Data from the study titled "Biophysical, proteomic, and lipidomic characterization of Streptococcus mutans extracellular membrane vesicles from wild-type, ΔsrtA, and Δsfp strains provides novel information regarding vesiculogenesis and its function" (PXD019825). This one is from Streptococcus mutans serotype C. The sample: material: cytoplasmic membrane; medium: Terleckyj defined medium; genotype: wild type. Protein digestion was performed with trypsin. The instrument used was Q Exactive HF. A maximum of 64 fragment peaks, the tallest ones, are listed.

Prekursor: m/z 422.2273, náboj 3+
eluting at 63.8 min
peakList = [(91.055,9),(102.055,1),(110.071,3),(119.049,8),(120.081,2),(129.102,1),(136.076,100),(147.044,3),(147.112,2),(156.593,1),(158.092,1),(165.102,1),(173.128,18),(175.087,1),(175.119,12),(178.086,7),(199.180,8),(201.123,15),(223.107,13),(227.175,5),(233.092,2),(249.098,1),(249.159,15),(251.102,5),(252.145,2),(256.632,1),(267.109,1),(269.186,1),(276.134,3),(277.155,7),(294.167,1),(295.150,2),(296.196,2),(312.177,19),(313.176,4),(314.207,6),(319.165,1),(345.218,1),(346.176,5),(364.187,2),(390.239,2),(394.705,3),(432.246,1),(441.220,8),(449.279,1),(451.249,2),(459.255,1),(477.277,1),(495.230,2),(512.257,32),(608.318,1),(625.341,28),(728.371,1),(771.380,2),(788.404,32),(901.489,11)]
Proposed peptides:
* YSLLYLAEHR (0.99)
Formula: C59H89N15O16
Theoretical neutral mass: 1263.6612 Da
Mass error: -0.9 ppm
Matched intensity: 89%
Bonds covered: 8 of 9
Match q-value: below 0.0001
Species: Streptococcus mutans
Peak identities: 102.055 Imm-E, 110.071 Imm-H, 136.076 Imm-Y, 156.593 y2++, 158.092 y1-NH3, 173.128 SL-CO internal, 175.119 y1, 199.180 LL-CO internal, 201.123 SL internal, 223.107 a2, 227.175 LL internal, 233.092 b2-H2O, 249.098 EH-H2O internal, 249.159 LY-CO internal, 251.102 b2, 256.632 y4++, 267.109 EH internal, 277.155 LY internal, 294.167 y2-H2O, 295.150 y2-NH3, 296.196 SLL-H2O internal, 312.177 y2, 313.176 y5++, 314.207 SLL internal, 346.176 b3-H2O, 364.187 b3, 390.239 LLY internal, 394.705 y6++, 441.220 y3, 451.249 y7++, 459.255 b4-H2O, 495.230 y4-NH3, 512.257 y4, 608.318 y5-NH3, 625.341 y5, 771.380 y6-NH3, 788.404 y6, 901.489 y7